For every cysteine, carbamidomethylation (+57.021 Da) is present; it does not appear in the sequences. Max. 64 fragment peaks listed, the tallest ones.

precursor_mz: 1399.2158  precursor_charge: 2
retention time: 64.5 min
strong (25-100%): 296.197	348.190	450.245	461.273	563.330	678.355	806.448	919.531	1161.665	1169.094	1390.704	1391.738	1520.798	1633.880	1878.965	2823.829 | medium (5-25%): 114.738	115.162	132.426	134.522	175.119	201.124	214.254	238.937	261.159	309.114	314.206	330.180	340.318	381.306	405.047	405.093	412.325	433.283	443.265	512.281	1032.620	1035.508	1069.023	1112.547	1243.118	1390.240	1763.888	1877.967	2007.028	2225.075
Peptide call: ISIFLSMQDEIETEEIIKDIFQR (secure, 99%)
Modified residues: none
Molecular formula: C125H201N29O41S
Precursor mass error: -3.0 ppm
Share of listed intensity explained: 81%
Bond coverage: 18 of 22
Source protein: 5-formyltetrahydrofolate cyclo-ligase (MTHFS, P49914)
Residues: 52-74
Protein's organism: Homo sapiens
Measured neutral mass: 2796.417 Da
Order not shown by the fragments: I1-S2, M7-Q8, T13-E14, F21-Q22
Fragment ions: 563.33 is y(4), 1391.74 is y(11), 806.45 is y(6), 919.53 is y(7), 1520.80 is y(12), 1390.70 is precursor-NH3²⁺, 461.27 is b(4), 678.36 is y(5), 296.20 is b(3)-H2O, 1161.67 is y(9), 450.25 is y(3), 1878.97 is y(15) isotope, 1169.09 is y(19)²⁺, 1633.88 is y(13), 348.19 is int. SIF, 443.27 is b(4)-H2O, 1112.55 is y(18)²⁺, 330.18 is int. SIF-H2O, 175.12 is y(1), 1035.51 is b(9), 1390.24 is precursor-H2O²⁺, 1877.97 is y(15), 201.12 is b(2), 433.28 is a(4), 1032.62 is y(8), 261.16 is int. IF, 1069.02 is y(17)²⁺, 314.21 is b(3)

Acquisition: Species of origin: Homo sapiens. Proteolytic enzyme: trypsin. Fragmentation by HCD.